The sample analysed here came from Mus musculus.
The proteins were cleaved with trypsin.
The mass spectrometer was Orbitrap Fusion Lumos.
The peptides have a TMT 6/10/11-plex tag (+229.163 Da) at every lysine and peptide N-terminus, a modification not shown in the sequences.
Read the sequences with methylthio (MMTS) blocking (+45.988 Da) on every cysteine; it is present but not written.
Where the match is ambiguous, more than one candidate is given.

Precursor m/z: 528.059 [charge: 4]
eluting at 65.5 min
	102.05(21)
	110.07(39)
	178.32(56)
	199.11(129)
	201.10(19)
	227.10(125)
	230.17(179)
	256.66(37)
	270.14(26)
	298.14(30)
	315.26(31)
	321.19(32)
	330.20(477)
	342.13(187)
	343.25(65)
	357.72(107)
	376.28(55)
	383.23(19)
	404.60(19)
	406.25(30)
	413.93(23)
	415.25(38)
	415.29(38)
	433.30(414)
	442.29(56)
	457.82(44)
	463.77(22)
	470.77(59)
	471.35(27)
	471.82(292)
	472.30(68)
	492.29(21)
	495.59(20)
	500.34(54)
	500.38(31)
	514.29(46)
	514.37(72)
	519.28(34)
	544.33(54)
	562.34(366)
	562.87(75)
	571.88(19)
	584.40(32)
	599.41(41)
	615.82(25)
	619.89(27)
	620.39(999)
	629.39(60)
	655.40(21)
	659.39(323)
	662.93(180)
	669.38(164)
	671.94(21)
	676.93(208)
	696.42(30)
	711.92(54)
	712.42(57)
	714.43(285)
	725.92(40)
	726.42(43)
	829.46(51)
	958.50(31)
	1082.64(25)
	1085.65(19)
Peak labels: y1 +K (376.28), y2 +G (433.30), y3 +E (562.34), y4 +P (659.39), y4++ (330.20), b1 +I (343.25), b2 +E (472.30), b4++ +IK (471.82), b7++ +LS(ph)D (669.38), b8++ +I (725.92), y2-H2O (415.29), y3-H2O (544.33), y4-H2O++ (321.19), b6-H3PO4++ (562.87), b7-H3PO4++ (620.39), b8-H3PO4++ (676.93), a1 (315.26), internal PE-CO (199.11), internal PE (227.10), internal IK (471.35), Imm-E (102.05), whole tag (230.17), b8++ isotope (726.42)
ID: IEIKLS(ph)DIPEGK, probability 99%
Elemental formula: C84[13C]12H165N17[15N]3O29P
Share of listed intensity explained: 67%
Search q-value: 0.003
Protein's organism: Mus musculus
Residues the ladder does not order: I3-K4, L5-D7